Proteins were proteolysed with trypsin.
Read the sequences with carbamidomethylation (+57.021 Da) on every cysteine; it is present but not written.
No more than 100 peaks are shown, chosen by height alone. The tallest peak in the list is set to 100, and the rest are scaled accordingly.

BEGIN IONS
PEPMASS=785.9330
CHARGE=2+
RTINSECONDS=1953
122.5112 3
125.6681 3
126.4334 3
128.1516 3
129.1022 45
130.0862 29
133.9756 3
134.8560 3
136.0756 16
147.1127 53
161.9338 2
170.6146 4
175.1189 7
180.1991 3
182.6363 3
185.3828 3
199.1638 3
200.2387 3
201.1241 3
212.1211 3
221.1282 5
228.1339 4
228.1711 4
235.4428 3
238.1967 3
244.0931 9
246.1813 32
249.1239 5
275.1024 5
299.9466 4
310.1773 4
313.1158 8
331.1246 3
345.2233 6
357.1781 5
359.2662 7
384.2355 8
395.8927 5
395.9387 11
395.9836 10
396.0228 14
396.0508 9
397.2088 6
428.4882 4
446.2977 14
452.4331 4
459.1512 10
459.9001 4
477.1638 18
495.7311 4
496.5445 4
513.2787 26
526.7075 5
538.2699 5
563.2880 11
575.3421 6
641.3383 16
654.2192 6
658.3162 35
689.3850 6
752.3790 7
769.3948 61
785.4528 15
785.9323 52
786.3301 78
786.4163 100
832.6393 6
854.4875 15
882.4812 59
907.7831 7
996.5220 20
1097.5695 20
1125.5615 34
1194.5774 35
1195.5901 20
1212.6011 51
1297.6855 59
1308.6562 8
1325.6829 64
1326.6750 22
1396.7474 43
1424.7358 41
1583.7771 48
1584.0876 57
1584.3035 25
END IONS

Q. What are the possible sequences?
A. RQVEQQLNESLVK
Conf.: very strong, 99%
Next best: nothing close

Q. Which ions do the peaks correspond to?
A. 147.1127 y1, 246.1813 y2, 359.2662 y3, 446.2977 y4, 575.3421 y5, 689.3850 y6, 384.2355 b3, 513.2787 b4, 641.3383 b5, 769.3948 b6, 882.4812 b7, 996.5220 b8, 1125.5615 b9, 563.2880 b9^2+, 1212.6011 b10, 1325.6829 b11, 1424.7358 b12, 129.1022 y1-H2O, 130.0862 y1-NH3, 228.1711 y2-H2O, 1396.7474 y12-H2O, 1194.5774 b10-H2O, 1308.6562 b11-NH3, 854.4875 a7, 1097.5695 a9, 1297.6855 a11, 785.9323 prec^2+, 201.1241 int. SL, 228.1339 int. QV, 244.0931 int. NE, 313.1158 int. NES-H2O, 331.1246 int. NES, 357.1781 int. QVE, 1195.5901 b10-H2O iso1, 1326.6750 b11 iso1

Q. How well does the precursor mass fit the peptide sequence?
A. +2.5 ppm, based on a calculated m/z of 785.9310.

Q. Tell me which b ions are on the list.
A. b3, b4, b5, b6, b7, b8, b9, b10, b11 and b12.

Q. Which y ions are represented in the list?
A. y1, y2, y3, y4, y5 and y6.

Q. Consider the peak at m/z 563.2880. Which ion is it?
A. The ion at m/z 563.2880 is b9^2+, corresponding to the first 9 residues (RQVEQQLNE), charge 2+.